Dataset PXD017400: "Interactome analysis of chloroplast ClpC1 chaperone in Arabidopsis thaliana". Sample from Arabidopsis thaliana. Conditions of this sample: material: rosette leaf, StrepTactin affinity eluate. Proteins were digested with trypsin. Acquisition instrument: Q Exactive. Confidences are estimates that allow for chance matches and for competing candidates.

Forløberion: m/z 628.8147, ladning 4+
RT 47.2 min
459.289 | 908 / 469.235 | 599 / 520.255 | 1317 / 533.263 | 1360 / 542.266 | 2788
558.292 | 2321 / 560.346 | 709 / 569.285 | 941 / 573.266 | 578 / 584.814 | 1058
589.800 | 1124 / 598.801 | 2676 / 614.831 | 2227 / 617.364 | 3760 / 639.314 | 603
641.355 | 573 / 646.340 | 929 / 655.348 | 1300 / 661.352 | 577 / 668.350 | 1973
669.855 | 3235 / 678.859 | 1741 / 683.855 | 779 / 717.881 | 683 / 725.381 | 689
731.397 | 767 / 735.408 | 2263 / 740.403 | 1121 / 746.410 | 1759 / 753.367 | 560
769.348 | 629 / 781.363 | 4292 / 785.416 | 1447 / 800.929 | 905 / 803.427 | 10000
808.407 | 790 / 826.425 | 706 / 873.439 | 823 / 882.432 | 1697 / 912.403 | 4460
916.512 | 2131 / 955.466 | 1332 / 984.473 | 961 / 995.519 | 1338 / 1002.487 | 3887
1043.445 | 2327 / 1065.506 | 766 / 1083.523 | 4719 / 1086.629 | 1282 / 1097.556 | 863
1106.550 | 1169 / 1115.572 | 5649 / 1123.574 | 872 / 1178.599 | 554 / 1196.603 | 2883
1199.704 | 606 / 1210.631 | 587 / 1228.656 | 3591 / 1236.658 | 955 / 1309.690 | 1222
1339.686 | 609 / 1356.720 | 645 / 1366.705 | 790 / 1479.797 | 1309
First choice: AHPDVFNMMLQILED(-h2o)GRLTDSK (0.25) / AHPDVFNMMLQILEDGRLTD(-h2o)SK (0.05)
Too few site-determining ions to place the modification firmly.
Measured neutral mass: 2511.230 Da
Fragment annotation (best match): 1115.572 (y10), 912.403 (b8), 781.363 (b7), 1002.487 (y9), 1228.656 (y11), 669.855 (y12-H2O(2+)), 1043.445 (b9), 558.292 (y10(2+)), 735.408 (y13(2+)), 614.831 (y11(2+)), 678.859 (y12(2+)), 520.255 (b5), 984.473 (y9-H2O), 800.929 (y14(2+)), 1097.556 (y10-H2O), 873.439 (y8), 1356.720 (y12), 1339.686 (y12-NH3), 1210.631 (y11-H2O), 573.266 (int(PDVFN)), 753.367 (a7)